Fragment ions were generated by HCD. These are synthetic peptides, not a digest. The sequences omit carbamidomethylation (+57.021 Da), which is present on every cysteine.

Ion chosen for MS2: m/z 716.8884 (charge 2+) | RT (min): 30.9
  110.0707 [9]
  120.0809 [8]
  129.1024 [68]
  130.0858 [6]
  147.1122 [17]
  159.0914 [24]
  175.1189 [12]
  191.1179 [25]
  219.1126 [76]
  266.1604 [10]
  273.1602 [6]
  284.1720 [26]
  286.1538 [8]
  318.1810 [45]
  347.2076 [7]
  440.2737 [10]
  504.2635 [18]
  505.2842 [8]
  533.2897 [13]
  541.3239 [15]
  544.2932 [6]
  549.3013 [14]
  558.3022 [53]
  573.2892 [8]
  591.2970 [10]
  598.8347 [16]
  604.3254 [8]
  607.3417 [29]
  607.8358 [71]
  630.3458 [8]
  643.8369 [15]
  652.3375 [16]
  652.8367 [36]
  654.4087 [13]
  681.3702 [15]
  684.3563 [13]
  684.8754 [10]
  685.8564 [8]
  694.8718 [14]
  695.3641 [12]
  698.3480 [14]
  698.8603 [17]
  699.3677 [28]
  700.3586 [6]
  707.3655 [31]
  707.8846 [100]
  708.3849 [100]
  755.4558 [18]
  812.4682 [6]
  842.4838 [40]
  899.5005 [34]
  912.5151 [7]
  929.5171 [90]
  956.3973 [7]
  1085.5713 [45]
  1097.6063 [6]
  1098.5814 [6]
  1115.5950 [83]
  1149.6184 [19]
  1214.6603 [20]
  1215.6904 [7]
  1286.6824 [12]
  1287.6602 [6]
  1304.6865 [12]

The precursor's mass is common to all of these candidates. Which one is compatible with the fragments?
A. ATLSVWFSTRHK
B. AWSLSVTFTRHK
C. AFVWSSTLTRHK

Choice C, AFVWSSTLTRHK. The counts of b and y ions that match are 8 for A, 8 for B and 20 for C.

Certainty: very high, 99%
Assigned peaks:
- 708.3849: parent-17^2
- 707.8846: parent-18^2
- 929.5171: y8
- 1115.5950: y9
- 219.1126: b2
- 607.8358: y10^2
- 129.1024: y1-18
- 558.3022: y9^2
- 318.1810: b3
- 842.4838: y7
- 284.1720: y2
- 191.1179: a2
- 159.0914: Imm-W
- 1214.6603: y10
- 1149.6184: b10
- 504.2635: b4
- 755.4558: y6
- 147.1122: y1
- 598.8347: y10-18^2
- 541.3239: y4
- 681.3702: y11^2
- 643.8369: b11^2
- 549.3013: y9-18^2
- 654.4087: y5
- 1286.6824: b11
- 266.1604: y2-18
- 591.2970: b5
- 440.2737: y3
- 110.0707: Imm-H
- 573.2892: b5-18
- 286.1538: internal VW
- 120.0809: Imm-F
- 130.0858: y1-17
- 1098.5814: y9-17